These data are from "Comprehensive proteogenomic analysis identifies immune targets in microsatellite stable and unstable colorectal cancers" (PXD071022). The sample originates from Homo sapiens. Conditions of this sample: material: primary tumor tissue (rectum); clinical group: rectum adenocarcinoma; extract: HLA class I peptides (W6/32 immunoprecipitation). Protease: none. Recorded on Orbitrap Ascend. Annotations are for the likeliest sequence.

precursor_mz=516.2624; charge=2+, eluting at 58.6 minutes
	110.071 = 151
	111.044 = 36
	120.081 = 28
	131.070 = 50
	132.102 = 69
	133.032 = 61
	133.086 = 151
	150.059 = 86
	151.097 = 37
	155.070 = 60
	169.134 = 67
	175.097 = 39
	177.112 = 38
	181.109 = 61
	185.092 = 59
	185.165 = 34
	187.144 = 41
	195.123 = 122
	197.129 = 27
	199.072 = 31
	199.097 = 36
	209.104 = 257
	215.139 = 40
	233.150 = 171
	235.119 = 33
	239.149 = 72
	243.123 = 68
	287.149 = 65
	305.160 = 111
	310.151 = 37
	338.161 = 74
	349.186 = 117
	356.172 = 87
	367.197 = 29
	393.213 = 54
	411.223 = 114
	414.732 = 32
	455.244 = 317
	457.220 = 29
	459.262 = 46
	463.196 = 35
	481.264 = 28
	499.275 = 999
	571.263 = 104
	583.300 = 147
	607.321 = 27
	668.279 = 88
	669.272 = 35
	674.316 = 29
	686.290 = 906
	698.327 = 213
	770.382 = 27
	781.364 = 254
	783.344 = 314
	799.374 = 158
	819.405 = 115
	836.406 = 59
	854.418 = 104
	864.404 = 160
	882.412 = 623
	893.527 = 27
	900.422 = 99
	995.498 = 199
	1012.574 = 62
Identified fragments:
* 132.102 = y1 +L
* 233.150 = y2 +T
* 209.104 = b2 +HA
* 356.172 = b3 +F
* 455.244 = b4 +V
* 583.300 = b5 +Q
* 698.327 = b6 +D
* 799.374 = b7 +T
* 900.422 = b8 +T
* 215.139 = y2-H2O
* 338.161 = b3-H2O
* 781.364 = b7-H2O
* 882.412 = b8-H2O
* 181.109 = a2
* 110.071 = Imm-H
* 120.081 = Imm-F
Assignment: HAFVQDTTL
Reliability: 99%
Other possibilities: -
Modifications: none
Explained intensity: 35%
Bond coverage: 7 of 8
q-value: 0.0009
Protein match: Cap-specific mRNA (nucleoside-2'-O-)-methyltransferase 1 (CMTR1, Q8N1G2)
Location: 515-523
Precursor neutral mass: 1030.510 Da
Residues whose order the peaks leave open: H1-A2
Probable co-eluting peptide: HATFNDPVM, 2+, precursor 516.24. Ions: y1 150.059, b3 310.151, b4 457.220, b5 571.263, b6 686.290, b7 783.344